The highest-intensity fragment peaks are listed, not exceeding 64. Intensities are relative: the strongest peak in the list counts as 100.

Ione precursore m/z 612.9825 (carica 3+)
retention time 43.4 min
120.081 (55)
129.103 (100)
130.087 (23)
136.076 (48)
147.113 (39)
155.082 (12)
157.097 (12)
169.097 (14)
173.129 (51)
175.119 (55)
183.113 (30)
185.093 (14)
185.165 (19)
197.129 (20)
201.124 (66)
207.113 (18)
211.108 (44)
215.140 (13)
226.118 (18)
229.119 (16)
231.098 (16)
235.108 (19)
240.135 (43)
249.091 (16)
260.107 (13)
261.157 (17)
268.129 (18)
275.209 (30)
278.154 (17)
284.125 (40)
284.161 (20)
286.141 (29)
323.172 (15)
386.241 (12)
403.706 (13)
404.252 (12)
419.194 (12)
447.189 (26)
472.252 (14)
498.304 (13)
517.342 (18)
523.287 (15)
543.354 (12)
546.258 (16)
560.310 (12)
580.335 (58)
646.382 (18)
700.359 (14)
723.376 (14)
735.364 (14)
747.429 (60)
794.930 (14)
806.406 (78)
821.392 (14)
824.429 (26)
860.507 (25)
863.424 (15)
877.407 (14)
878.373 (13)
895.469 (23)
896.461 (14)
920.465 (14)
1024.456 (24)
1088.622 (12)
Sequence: M(+15.99)TGEEGKEVITEIEKK (99%)
Mods: oxidation on M1
Chemical formula: C77H133N19O30S
Explained intensity: 25%
Cleavages seen: 10 of 15
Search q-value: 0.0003
Source protein: Telomere-associated protein RIF1 (RIF1, Q5UIP0)
Protein positions: 37-52
Observed mass: 1835.926 Da
Identified fragments:
| m/z | ion |
|---|---|
| 129.103 | y1-H2O |
| 130.087 | y1-NH3 |
| 147.113 | y1 |
| 185.093 | b2-CH4SO |
| 249.091 | b2 |
| 275.209 | y2 |
| 386.241 | y3-H2O |
| 404.252 | y3 |
| 517.342 | y4 |
| 646.382 | y5 |
| 747.429 | y6 |
| 794.930 | y14(2+) |
| 860.507 | y7 |
| 878.373 | b8 |
| 1088.622 | y9 |

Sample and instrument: Sample source (organism): Homo sapiens. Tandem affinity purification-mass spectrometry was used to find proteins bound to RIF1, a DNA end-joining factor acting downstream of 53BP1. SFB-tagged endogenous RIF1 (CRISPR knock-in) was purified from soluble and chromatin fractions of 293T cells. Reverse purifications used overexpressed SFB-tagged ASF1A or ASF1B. Sample details: strain: HEK293T; material: cells; genotype: SFB tag knock-in at endogenous RIF1 N-terminus; treatment: bait: SFB-RIF1; extract: soluble fraction, tandem affinity purification. Protease: trypsin. Measured on Q Exactive HF (HCD).